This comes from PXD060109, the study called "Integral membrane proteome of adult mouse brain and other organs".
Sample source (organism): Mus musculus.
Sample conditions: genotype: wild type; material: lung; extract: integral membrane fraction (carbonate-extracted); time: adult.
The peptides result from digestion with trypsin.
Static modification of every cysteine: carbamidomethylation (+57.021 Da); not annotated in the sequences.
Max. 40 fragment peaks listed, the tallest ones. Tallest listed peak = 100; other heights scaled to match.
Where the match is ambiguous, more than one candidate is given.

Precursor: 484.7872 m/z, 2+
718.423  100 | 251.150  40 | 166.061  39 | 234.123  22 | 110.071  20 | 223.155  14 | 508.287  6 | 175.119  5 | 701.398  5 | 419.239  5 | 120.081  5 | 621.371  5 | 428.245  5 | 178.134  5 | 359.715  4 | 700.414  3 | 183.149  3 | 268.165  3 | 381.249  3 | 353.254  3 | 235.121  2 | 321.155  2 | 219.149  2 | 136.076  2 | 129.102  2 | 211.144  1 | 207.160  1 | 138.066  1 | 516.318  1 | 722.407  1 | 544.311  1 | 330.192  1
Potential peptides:
  IHPLGLYR: 99%
Matched intensity: 71%
Bonds covered: 5 of 7
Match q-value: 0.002
From protein: Band 3 anion transport protein (Slc4a1, P04919)
Protein positions: 668-675
Taxon: Mus musculus
Neutral mass: 967.560 Da
Specificity: one end was not made by the enzyme
Stretches of unproven order: G5-Y7
Fragment matches:
718.423  100 = y6 | 251.150  40 = b2 | 166.061  39 = n/a | 234.123  22 = n/a | 110.071  20 = immonium H | 223.155  14 = a2 | 508.287  6 = y4 | 175.119  5 = y1 | 701.398  5 = y6-NH3 | 419.239  5 = n/a | 120.081  5 = n/a | 621.371  5 = y5 | 428.245  5 = y7++ | 178.134  5 = n/a | 359.715  4 = y6++ | 700.414  3 = n/a | 183.149  3 = PL-CO internal | 268.165  3 = PLG internal | 381.249  3 = PLGL internal | 353.254  3 = n/a | 235.121  2 = HP internal | 321.155  2 = y2-NH3 | 219.149  2 = n/a | 136.076  2 = immonium Y | 129.102  2 = n/a | 211.144  1 = PL internal | 207.160  1 = n/a | 138.066  1 = n/a | 516.318  1 = n/a | 722.407  1 = n/a | 544.311  1 = PLGLY internal | 330.192  1 = b3-H2O